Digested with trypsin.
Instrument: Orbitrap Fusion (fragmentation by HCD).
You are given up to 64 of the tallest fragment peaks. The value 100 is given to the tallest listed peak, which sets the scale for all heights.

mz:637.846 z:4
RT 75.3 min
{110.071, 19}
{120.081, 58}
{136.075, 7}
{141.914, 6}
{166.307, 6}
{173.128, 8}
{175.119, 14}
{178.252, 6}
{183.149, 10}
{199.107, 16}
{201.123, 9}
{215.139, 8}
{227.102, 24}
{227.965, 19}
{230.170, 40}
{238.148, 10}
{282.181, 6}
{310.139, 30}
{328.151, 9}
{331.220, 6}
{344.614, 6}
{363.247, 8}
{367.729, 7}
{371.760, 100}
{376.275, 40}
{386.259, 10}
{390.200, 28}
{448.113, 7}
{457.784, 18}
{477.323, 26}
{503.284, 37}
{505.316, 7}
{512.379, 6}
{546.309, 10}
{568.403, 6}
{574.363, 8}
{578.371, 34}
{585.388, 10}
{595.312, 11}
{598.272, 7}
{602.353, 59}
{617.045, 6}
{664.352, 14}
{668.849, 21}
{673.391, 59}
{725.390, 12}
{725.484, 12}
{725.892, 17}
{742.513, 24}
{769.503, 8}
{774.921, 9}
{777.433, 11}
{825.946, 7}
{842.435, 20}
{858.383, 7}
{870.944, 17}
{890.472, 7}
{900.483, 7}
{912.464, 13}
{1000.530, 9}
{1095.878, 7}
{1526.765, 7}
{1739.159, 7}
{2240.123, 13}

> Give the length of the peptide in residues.
The peptide has 18 residues.

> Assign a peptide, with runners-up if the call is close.
[TMT6plex]-C[Carbamidomethyl]IVAPETVIFC[Carbamidomethyl]DGDPIK[TMT6plex]R (very strong)

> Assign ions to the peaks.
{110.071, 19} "none"
{120.081, 58} "F immonium"
{136.075, 7} "none"
{141.914, 6} "none"
{166.307, 6} "none"
{173.128, 8} "TV-CO internal"
{175.119, 14} "y1"
{178.252, 6} "none"
{183.149, 10} "none"
{199.107, 16} "PE-CO internal"
{201.123, 9} "TV internal"
{215.139, 8} "none"
{227.102, 24} "PE internal"
{227.965, 19} "none"
{230.170, 40} "intact tag"
{238.148, 10} "none"
{282.181, 6} "none"
{310.139, 30} "PET-H2O internal"
{328.151, 9} "PET internal"
{331.220, 6} "none"
{344.614, 6} "none"
{363.247, 8} "y4-NH3^2"
{367.729, 7} "none"
{371.760, 100} "y4^2"
{376.275, 40} "none"
{386.259, 10} "none"
{390.200, 28} "b1"
{448.113, 7} "C[Carbamidomethyl]DGD internal"
{457.784, 18} "y6^2"
{477.323, 26} "none"
{503.284, 37} "b2"
{505.316, 7} "none"
{512.379, 6} "none"
{546.309, 10} "none"
{568.403, 6} "PIK[TMT6plex] internal"
{574.363, 8} "a3"
{578.371, 34} "none"
{585.388, 10} "none"
{595.312, 11} "y8^2"
{598.272, 7} "none"
{602.353, 59} "b3"
{617.045, 6} "none"
{664.352, 14} "none"
{668.849, 21} "y9^2"
{673.391, 59} "b4"
{725.390, 12} "y10^2"
{725.484, 12} "y4-NH3"
{725.892, 17} "y10^2 13C"
{742.513, 24} "y4"
{769.503, 8} "none"
{774.921, 9} "y11^2"
{777.433, 11} "none"
{825.946, 7} "none"
{842.435, 20} "none"
{858.383, 7} "none"
{870.944, 17} "none"
{890.472, 7} "none"
{900.483, 7} "none"
{912.464, 13} "none"
{1000.530, 9} "b7"
{1095.878, 7} "none"
{1526.765, 7} "none"
{1739.159, 7} "none"
{2240.123, 13} "none"

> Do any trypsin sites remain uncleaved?
Yes, 1: after K17.

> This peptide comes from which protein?
Transitional endoplasmic reticulum ATPase TER94 (TER94, Q7KN62), residues 171 to 188; it is shared, with other genes numbering 1.